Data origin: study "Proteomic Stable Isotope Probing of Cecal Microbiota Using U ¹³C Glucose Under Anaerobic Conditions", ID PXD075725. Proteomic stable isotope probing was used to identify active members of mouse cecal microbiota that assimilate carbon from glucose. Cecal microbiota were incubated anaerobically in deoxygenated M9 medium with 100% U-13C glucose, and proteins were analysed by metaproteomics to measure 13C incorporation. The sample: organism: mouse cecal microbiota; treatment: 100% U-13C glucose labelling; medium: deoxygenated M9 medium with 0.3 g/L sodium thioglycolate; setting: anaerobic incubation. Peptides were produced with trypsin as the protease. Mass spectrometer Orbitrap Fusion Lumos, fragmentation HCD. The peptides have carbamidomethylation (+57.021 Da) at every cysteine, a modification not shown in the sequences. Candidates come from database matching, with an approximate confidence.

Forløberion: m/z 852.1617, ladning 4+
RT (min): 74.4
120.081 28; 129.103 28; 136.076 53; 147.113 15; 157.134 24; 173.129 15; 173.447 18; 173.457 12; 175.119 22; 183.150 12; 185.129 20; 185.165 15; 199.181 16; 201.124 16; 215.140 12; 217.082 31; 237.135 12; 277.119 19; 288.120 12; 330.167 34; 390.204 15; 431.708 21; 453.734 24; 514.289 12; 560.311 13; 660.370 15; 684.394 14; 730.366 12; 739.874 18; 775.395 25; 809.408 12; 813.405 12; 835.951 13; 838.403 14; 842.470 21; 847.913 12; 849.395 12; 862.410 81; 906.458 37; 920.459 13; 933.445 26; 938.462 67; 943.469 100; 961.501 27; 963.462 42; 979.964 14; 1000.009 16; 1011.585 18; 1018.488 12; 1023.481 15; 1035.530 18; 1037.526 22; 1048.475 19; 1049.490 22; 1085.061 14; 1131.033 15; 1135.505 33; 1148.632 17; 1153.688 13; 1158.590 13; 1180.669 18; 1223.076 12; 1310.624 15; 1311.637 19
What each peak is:
y1 +K	147.113
y7	809.408
y8 +P	906.458
y8^2	453.734
y16^2	920.459
y19^2 +YEE	1131.033
y21^2 +PS	1223.076
b6	684.394
b8 +YN	961.501
y1-H2O	129.103
precursor-NH3^4	847.913
int(SLE)	330.167
int(ELF)	390.204
immonium F	120.081
immonium Y	136.076
Likeliest peptide: DVKEVIYNPSYEELFKAETEDPSLEGFEK
Estimated probability: 90%
Modified residues: none